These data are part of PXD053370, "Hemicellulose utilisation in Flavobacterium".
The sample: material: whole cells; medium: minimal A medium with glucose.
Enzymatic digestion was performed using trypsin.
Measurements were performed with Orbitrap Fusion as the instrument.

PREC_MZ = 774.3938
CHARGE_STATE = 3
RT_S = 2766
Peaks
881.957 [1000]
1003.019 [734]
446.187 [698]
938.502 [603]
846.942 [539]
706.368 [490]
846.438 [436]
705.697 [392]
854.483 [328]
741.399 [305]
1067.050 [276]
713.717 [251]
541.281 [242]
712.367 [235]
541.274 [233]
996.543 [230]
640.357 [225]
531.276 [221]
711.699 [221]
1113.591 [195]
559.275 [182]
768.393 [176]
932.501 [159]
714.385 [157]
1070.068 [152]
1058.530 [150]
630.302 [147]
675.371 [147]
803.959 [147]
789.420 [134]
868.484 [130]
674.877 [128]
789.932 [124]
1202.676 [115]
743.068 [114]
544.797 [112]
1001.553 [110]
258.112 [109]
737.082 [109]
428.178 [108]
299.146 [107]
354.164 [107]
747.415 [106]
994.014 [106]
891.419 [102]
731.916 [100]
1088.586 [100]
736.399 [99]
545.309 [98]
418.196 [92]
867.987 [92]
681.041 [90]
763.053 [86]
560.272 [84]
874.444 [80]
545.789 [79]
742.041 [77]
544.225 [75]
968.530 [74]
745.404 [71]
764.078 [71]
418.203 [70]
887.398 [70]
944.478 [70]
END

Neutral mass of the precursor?
2320.160 Da, where the mass equals 3 times (m/z − 1.00728).

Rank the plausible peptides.
STQEIADDLFLSFLTVQTHR, probability 99%

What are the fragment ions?
| m/z | ion |
|---|---|
| 541.28 | y4 |
| 640.36 | y5 |
| 741.40 | y6 |
| 854.48 | y7 |
| 1001.55 | y8 |
| 1088.59 | y9 |
| 544.80 | y9(2+) |
| 674.88 | y11(2+) |
| 846.44 | y14(2+) |
| 881.96 | y15(2+) |
| 938.50 | y16(2+) |
| 1003.02 | y17(2+) |
| 1067.05 | y18(2+) |
| 711.70 | y18(3+) |
| 446.19 | b4 |
| 559.28 | b5 |
| 630.30 | b6 |
| 994.01 | y17-H2O(2+) |
| 1058.53 | y18-NH3(2+) |
| 428.18 | b4-H2O |
| 418.20 | a4 |
| 531.28 | a5 |
| 768.39 | parent-H2O(3+) |
| 846.94 | y14(2+) M+1 |